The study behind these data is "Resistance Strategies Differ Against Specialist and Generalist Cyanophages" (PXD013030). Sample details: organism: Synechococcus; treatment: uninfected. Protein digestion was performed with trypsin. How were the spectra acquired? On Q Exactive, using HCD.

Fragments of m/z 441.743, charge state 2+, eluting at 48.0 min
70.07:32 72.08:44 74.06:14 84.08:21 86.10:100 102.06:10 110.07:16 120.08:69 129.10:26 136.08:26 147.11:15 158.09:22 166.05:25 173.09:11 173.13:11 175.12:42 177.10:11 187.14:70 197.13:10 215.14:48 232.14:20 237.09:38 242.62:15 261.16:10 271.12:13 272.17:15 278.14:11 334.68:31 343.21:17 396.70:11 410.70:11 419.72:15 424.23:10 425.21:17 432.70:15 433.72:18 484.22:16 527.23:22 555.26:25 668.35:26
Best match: TLLAHDGR
Probability: 99%
Modifications: none
Molecular formula: C37H63N13O12
Monoisotopic mass: 881.4719 Da
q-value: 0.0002
Residues the ladder does not order: T1-L2, H5-D6
What each peak is: a(1) 74.06; imm. L/I 86.10; imm. H 110.07; y(1)-NH3 158.09; y(1) 175.12; a(2) 187.14; b(2)-H2O 197.13; b(2) 215.14; y(2) 232.14; y(4)^2+ 242.62; y(5)^2+ 278.14; y(6)^2+ 334.68; y(4) 484.22; y(5) 555.26; y(6) 668.35